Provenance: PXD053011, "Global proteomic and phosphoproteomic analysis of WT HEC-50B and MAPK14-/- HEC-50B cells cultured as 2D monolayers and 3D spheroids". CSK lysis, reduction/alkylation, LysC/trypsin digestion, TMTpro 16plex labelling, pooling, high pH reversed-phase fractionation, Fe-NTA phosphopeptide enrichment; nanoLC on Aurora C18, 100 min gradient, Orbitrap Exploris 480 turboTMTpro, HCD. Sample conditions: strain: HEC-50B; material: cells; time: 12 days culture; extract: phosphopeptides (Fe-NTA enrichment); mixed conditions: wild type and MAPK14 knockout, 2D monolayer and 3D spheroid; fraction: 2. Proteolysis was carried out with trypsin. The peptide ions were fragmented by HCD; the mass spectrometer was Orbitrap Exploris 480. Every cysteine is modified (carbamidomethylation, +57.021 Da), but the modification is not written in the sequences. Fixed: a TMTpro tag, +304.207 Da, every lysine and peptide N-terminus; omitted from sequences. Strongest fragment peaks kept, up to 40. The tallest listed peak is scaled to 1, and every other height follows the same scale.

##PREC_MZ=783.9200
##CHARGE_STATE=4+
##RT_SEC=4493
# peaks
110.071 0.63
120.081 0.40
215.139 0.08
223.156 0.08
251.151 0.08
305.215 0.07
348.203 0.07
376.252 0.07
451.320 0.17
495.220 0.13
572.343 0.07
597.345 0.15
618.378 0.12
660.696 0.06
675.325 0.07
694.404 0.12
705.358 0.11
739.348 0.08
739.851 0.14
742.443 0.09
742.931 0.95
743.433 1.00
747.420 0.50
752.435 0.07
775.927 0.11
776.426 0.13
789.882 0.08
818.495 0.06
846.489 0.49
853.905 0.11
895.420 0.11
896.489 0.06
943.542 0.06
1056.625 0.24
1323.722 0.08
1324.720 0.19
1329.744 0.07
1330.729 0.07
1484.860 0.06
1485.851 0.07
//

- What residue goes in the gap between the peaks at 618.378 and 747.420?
  The gap is 129.042, which matches glutamate (E), residue mass 129.043.

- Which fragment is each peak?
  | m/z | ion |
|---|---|
| 451.320 | y1+ |
| 376.252 | b1+ |
| 618.378 | b3+ |
| 747.420 | b4+ |
| 846.489 | b5+ |
| 943.542 | b6+ |
| 1056.625 | b7+ |
| 597.345 | b8++ |
| 775.927 | b11++ |
| 572.343 | y7-H3PO4++ |
| 694.404 | y9-H3PO4++ |
| 1484.860 | y10-H3PO4+ |
| 742.931 | y10-H3PO4++ |
| 818.495 | a5+ |
| 223.156 | int. IH-CO |
| 251.151 | int. IH |
| 348.203 | int. PIH |
| 495.220 | int. HIED |
| 705.358 | int. PIHIED |
| 110.071 | imm H |
| 120.081 | imm F |
| 305.215 | cleaved tag |
| 743.433 | y10-H3PO4++ isotope |
| 776.426 | b11++ isotope |
| 1485.851 | y10-H3PO4+ isotope |

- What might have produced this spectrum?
  ALEEVPIHIEDPPFPS[Phospho]LRQEK
Assignment confidence: secure, 99%

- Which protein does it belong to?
  F-actin-uncapping protein LRRC16A (CARMIL1, Q5VZK9), residues 945 to 965.

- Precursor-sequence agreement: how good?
  Calc. m/z 783.9211, error -1.4 ppm.

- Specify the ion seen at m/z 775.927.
  The peak at m/z 775.927 comes from b11++, that is, the first 11 residues (ALEEVPIHIED), charge 2+.